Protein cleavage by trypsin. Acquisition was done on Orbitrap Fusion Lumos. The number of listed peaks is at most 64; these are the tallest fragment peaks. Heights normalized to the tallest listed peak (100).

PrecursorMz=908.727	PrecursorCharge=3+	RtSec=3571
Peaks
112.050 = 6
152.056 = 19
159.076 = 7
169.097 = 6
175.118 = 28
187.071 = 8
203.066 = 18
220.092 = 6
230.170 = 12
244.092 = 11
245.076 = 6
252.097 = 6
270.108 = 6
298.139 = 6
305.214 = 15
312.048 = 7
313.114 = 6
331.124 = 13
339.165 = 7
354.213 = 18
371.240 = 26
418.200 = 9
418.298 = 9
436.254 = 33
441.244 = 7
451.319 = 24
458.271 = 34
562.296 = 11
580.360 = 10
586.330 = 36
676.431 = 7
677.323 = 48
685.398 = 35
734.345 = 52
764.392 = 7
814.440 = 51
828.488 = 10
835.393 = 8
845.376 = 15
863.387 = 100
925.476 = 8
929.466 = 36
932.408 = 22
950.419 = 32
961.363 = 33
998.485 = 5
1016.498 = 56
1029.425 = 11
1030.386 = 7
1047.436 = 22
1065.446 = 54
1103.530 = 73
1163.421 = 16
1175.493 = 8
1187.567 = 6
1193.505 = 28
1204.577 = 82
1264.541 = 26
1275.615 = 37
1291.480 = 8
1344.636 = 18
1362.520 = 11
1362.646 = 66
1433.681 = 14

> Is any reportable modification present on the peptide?
Yes. To be listed: a TMTpro tag on the N-terminus and phosphorylation on S3.

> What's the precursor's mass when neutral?
It is 2723.159 Da, since (m/z − 1.00728) × 3 gives that value.

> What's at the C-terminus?
Arginine [R].

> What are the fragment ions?
863.387 = b6-H3PO4+, 1204.577 = y11+, 1103.530 = y10+, 1362.646 = y13+, 1016.498 = y9+, 1065.446 = b8-H3PO4+, 734.345 = b5-H3PO4+, 814.440 = y7+, 677.323 = b4-H3PO4+, 1275.615 = y12+, 586.330 = y5+, 929.466 = y8+, 685.398 = y6+, 458.271 = y4+, 436.254 = b1+, 961.363 = b6+, 950.419 = b7-H3PO4+, 1193.505 = b9-H3PO4+, 175.118 = y1+, 1264.541 = b10-H3PO4+, 371.240 = y3+, 1344.636 = y13-H2O+, 203.066 = internal SD, 354.213 = y3-NH3+, 1163.421 = b8+, 305.214 = intact tag, 1433.681 = y14+, 331.124 = internal SDQ, 562.296 = b3-H3PO4+, 1362.520 = b10+, 244.092 = internal DQ, 187.071 = internal GE, 1291.480 = b9+, 441.244 = y4-NH3+, 1030.386 = b7-H2O+, 159.076 = internal AS, 245.076 = internal DE, 313.114 = internal SDQ-H2O, 998.485 = y9-H2O+

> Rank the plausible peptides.
(tmtpro)-MGS(ph)DGESDQASATSSDEVQSPVR
Match probability: 0.99

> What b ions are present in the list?
b1, b6, b8, b9 and b10.

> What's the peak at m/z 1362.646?
Assignment for m/z 1362.646: y13+, i.e. the last 13 residues (SATSSDEVQSPVR), charge 1+.